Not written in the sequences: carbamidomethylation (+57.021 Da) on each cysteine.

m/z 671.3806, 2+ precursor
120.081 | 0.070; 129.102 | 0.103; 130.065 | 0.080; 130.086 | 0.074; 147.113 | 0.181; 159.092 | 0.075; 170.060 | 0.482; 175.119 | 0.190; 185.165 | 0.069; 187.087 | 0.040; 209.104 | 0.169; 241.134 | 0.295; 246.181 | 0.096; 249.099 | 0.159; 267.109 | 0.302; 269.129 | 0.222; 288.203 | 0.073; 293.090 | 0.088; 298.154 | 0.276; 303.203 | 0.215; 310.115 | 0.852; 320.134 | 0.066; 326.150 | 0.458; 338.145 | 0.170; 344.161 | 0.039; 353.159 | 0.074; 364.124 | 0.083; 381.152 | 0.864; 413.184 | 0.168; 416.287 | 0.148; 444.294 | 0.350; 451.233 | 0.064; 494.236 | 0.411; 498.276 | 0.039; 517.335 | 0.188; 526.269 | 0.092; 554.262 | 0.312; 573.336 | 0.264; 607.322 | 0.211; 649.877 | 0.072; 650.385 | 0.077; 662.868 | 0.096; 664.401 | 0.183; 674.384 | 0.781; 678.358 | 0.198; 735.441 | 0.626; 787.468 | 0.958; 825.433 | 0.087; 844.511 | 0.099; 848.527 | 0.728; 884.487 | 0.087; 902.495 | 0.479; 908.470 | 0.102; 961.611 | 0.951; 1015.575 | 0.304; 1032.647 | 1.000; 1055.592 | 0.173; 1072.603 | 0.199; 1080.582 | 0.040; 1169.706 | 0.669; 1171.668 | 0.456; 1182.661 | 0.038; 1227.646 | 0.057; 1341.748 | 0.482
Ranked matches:
- (carb)-EHALLAFTLGVK [90%]
Chemical formula: C62H100N16O17
Monoisotopic mass: 1340.7452 Da
Bond coverage: 11 of 11
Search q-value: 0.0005
Precursor neutral mass: 1340.747 Da
Stretches of unproven order: none
Explained peaks: {"1032.647": "y10", "961.611": "y9", "381.152": "b3", "310.115": "b2", "848.527": "y8", "1169.706": "y11", "735.441": "y7", "1341.748": "prec", "494.236": "b4", "303.203": "y3", "607.322": "b5", "678.358": "b6", "517.335": "y5", "664.401": "y6", "147.113": "y1", "209.104": "int HA", "416.287": "y4", "129.102": "y1-H2O", "908.470": "b8-H2O", "662.868": "prec-NH3++", "246.181": "y2", "825.433": "b7", "353.159": "a3", "130.086": "y1-NH3", "120.081": "F immonium"}

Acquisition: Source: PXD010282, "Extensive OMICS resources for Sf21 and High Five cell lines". Species listed for the study: Spodoptera frugiperda and Trichoplusia ni. The sample: strain: High Five; material: cells; extract: tryptic peptides, high pH reversed-phase prefractionated; method: MaxQuant Andromeda peak list, HCD FTMS. Cleaved with trypsin. These are deconvoluted peaks, so an ion of higher charge, the precursor included, can appear at its 1+ m/z.